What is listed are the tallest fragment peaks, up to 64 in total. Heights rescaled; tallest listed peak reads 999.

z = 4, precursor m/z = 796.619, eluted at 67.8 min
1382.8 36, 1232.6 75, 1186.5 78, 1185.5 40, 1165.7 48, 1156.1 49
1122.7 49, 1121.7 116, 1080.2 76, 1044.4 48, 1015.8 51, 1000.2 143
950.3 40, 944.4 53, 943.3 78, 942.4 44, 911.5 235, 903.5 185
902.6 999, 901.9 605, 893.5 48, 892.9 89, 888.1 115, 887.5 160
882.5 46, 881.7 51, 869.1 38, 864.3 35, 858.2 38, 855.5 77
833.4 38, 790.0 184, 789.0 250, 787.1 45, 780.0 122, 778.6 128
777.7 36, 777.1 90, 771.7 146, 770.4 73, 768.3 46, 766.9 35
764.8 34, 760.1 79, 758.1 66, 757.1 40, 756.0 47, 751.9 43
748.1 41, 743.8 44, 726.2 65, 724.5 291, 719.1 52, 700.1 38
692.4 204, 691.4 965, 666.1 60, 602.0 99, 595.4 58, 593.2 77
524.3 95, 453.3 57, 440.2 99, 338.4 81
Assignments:
338.4,y_2 +YR
453.3,y_3 +D
524.3,y_4 +A
595.4,y_5 +A
724.5,y_6 +E
855.5,y_7 +M
1185.5,y_9 +Y[Phospho]S
691.4,y_11++ +PV
756.0,y_12++ +E
869.1,y_14++ +EP
602.0,b_9++
789.0,b_13++
901.9,b_15++ +PE
1000.2,b_17++ +PV
1121.7,b_18++ +Y[Phospho]
780.0,b_13-H2O++
Ranked matches:
- [TMT6plex]-AELSYRGPVSGTEPEPVY[Phospho]SMEAADYR (confidence 95%)
Mods: a TMT 6/10/11-plex tag on the N-terminus and phosphorylation on Y18 | Formula: C133[13C]4H209N33[15N]O49PS | Backbone bonds with an ion: 13 of 25 | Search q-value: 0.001 | Observed mass: 3182.447 Da | Order not fixed by the main ion series: A1-V9, S10-T12, P16-V17, Y25-R26

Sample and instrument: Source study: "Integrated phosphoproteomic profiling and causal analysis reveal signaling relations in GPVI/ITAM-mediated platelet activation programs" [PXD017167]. Sample from Homo sapiens. Platelet lysis in deoxycholate, trypsin digestion, anti-pTyr immunoaffinity enrichment then TiO2 phosphopeptide enrichment, TMT 10-plex labeling, 2D reversed-phase LC-MS/MS (SPS-MS3) on Orbitrap Fusion. Conditions of this sample: material: washed platelets; clinical group: healthy; extract: phosphotyrosine immunoaffinity enriched peptides. Enzyme: trypsin. Precursors were fragmented using CID; instrument: Orbitrap Fusion ETD. The fragment scans are low resolution (about ±0.5 m/z).